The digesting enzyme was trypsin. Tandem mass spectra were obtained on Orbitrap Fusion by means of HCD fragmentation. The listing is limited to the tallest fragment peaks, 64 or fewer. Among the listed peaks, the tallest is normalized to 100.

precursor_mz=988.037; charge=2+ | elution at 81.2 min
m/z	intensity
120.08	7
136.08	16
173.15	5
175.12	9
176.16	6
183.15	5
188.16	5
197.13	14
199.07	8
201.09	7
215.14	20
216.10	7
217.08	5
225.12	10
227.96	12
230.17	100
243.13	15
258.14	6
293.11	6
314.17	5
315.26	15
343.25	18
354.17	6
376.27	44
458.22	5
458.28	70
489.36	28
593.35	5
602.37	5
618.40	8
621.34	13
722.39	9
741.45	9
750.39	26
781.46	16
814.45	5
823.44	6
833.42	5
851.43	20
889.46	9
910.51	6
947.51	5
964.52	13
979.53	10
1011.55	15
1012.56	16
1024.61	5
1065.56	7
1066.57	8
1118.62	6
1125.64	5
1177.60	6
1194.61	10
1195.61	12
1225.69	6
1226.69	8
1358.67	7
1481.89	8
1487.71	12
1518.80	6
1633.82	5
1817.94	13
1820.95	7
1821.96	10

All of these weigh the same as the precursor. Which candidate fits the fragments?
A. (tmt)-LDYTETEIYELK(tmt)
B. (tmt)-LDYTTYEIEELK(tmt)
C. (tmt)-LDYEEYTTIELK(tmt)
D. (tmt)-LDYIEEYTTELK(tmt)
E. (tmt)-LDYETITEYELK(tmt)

It's E: (tmt)-LDYETITEYELK(tmt). Matched fragment ions of the b and y series: 10 for A, 8 for B, 8 for C, 6 for D and 15 for E.

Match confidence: 99%
Explained peaks: 136.08 = immonium Y; 197.13 = int. TI-H2O; 215.14 = int. TI; 225.12 = int. EL-H2O; 230.17 = cleaved tag; 243.13 = int. EL; 293.11 = int. YE; 315.26 = a1; 343.25 = b1; 376.27 = y1; 458.28 = b2; 489.36 = y2; 593.35 = a3; 618.40 = y3; 621.34 = b3; 722.39 = a4; 750.39 = b4; 781.46 = y4; 823.44 = a5; 833.42 = b5-H2O; 851.43 = b5; 910.51 = y5; 964.52 = b6; 979.53 = parent-NH3++; 1011.55 = y6; 1012.56 = y6 iso1; 1065.56 = b7; 1066.57 = b7 iso1; 1194.61 = b8; 1195.61 = b8 iso1; 1225.69 = y8; 1226.69 = y8 iso1